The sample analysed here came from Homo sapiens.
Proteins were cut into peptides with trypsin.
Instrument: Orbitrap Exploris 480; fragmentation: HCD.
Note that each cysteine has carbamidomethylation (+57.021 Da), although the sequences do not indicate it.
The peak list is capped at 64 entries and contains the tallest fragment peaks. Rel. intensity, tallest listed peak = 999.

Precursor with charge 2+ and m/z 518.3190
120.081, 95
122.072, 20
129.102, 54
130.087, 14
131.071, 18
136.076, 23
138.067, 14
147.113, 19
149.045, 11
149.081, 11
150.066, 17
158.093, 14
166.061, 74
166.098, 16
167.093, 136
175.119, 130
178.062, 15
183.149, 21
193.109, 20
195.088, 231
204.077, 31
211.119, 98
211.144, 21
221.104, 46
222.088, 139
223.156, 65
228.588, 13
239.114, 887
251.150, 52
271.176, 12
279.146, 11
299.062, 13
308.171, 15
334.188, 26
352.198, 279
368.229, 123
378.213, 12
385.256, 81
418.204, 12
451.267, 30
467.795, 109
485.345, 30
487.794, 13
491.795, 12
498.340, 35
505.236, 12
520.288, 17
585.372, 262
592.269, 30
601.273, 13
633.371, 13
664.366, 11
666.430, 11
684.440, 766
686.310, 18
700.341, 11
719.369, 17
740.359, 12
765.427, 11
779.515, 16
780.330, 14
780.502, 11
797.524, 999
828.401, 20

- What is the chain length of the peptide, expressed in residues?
  The peptide is 9 residues long.

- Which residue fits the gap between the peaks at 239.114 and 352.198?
  Taking the difference yields 113.084, in agreement with leucine or isoleucine (L/I), residue mass 113.084.

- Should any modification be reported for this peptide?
  No modification to report.

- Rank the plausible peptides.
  {"THIVSIPLR": "99%"}

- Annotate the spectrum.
  - 158.093: y1-NH3+
- 175.119: y1+
- 183.149: internal IP-CO
- 211.119: a2+
- 211.144: internal IP
- 221.104: b2-H2O+
- 223.156: internal HI-CO
- 239.114: b2+
- 251.150: internal HI
- 271.176: y2-NH3+
- 334.188: b3-H2O+
- 352.198: b3+
- 368.229: y3-NH3+
- 385.256: y3+
- 451.267: b4+
- 467.795: y8++
- 498.340: y4+
- 520.288: b5-H2O+
- 585.372: y5+
- 633.371: b6-H2O+
- 666.430: y6-H2O+
- 684.440: y6+
- 779.515: y7-H2O+
- 780.502: y7-NH3+
- 797.524: y7+